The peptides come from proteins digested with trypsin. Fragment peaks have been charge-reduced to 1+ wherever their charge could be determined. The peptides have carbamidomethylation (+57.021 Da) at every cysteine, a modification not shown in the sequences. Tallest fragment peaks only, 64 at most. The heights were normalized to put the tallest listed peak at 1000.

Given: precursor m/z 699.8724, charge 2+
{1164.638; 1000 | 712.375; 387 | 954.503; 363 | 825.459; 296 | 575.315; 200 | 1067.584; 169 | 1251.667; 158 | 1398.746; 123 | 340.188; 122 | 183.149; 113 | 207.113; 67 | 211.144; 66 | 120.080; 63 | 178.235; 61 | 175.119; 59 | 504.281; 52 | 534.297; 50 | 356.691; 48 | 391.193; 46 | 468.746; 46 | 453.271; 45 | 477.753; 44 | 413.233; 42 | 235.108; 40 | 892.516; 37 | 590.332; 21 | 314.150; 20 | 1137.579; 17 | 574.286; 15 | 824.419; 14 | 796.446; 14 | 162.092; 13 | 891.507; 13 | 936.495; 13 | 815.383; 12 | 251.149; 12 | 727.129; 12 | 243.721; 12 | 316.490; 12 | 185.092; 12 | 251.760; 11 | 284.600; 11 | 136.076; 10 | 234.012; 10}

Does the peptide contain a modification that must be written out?
No, none.

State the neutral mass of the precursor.
1397.730 Da, obtained as 2 × (m/z − 1.00728).

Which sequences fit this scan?
FSPLELHAISER
How sure: secure

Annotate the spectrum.
120.080 -> Imm-F, 175.119 -> y1, 183.149 -> PL-CO internal, 185.092 -> SP internal, 207.113 -> a2, 211.144 -> PL internal, 235.108 -> b2, 251.149 -> LH internal, 314.150 -> b3-H2O, 340.188 -> PLE internal, 356.691 -> y6++, 391.193 -> y3, 413.233 -> y7++, 453.271 -> PLEL internal, 468.746 -> y8-H2O++, 477.753 -> y8++, 504.281 -> y4, 534.297 -> y9++, 574.286 -> b5, 575.315 -> y5, 590.332 -> PLELH internal, 712.375 -> y6, 825.459 -> y7, 936.495 -> y8-H2O, 954.503 -> y8, 1067.584 -> y9, 1164.638 -> y10, 1251.667 -> y11, 1398.746 -> parent

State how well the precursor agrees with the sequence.
The theoretical value, m/z 699.8724, yields a relative error of 0.0 ppm.